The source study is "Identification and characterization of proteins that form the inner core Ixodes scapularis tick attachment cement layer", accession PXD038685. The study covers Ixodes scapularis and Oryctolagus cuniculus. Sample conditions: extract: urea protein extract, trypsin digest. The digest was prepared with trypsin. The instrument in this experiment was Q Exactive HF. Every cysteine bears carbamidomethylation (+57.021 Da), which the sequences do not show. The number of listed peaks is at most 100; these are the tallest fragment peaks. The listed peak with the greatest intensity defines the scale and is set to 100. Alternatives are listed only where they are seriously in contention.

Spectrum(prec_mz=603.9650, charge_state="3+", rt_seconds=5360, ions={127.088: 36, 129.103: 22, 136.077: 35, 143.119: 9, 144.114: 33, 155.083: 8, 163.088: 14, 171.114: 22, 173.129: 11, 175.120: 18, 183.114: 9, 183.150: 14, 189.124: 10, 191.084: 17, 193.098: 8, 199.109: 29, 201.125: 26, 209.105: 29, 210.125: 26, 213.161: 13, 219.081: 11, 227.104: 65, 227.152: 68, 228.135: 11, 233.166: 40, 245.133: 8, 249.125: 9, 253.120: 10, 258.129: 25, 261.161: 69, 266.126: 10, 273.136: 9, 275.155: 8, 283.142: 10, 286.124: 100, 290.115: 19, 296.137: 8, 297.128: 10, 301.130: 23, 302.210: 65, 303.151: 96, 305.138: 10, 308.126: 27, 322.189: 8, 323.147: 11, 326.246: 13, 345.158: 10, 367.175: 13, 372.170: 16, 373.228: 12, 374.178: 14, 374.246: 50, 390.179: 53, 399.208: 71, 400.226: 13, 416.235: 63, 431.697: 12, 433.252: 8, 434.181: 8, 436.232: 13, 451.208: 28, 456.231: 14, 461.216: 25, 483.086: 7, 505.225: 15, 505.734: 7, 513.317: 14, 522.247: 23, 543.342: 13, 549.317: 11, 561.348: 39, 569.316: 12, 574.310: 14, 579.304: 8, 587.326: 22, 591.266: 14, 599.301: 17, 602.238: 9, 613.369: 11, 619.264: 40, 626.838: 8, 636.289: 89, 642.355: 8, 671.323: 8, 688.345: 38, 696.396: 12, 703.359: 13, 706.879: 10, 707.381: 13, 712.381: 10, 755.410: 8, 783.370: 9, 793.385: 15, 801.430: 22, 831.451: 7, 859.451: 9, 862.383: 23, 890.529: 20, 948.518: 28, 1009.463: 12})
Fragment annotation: 253.120 y2 +YA, 390.179 y3 +H, 461.216 y4 +A, 688.345 y6 +NL, 801.430 y7 +L, 323.147 b3 +ANH, 451.208 b4 +Q, 522.247 b5 +A, 636.289 b6 +N, 367.175 b7(2+) +P, 862.383 b8 +E, 431.697 b8(2+), 1009.463 b9 +F, 505.225 b9(2+), 372.170 y3-H2O, 671.323 y6-NH3, 305.138 b3-H2O, 434.181 b4-NH3, 619.264 b6-NH3, 283.142 internal-ANP, 322.189 internal-LAH, 436.232 internal-NLAH, 136.077 imm. Y
Proposed peptide: ANHQANPEFLNLAHYA
Posterior probability: 99%
Runners-up: nothing close
Molecular formula: C81H116N24O24 | Monoisotopic mass: 1808.8594 Da | Error: +7.6 ppm | Share of listed intensity explained: 24% | Measured neutral mass: 1808.873 Da | Cleavage: one end was not made by the enzyme | Stretches of unproven order: A1-H3, N11-L12, Y15-A16